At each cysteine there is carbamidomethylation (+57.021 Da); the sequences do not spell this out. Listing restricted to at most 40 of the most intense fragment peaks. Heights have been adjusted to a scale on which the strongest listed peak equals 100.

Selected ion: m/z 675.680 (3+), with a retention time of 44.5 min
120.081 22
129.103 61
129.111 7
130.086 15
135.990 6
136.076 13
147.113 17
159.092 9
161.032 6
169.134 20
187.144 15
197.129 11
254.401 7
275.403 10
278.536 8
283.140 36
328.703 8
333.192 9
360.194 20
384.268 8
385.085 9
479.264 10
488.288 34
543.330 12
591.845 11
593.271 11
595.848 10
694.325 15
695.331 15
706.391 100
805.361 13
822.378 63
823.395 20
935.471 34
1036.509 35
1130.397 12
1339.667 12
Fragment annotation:
147.113 → y1
333.192 → y2
593.271 → y4
694.325 → y5
822.378 → y6
935.471 → y7
1036.509 → y8
543.330 → b5
706.391 → b6
129.103 → y1-H2O
130.086 → y1-NH3
805.361 → y6-NH3
169.134 → internal PV-CO
197.129 → internal PV
283.140 → internal PGQ
360.194 → internal PVY
488.288 → internal KPVY
120.081 → Imm-F
136.076 → Imm-Y
159.092 → Imm-W
695.331 → y5 13C
Putative peptide: FAKPVYPGQTLQTEMWK selected as M+1 (uncertain); or FAKPVYPGQ[Deamidated]TLQTEMWK (outside chance)
A deamidated peptide is hard to tell from a heavier isotope of the unmodified one.
Source protein: Peroxisomal multifunctional enzyme type 2 (HSD17B4, P51659) | Organism: Homo sapiens

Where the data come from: Biological source: Homo sapiens. Digest: trypsin. Fragmentation method: HCD.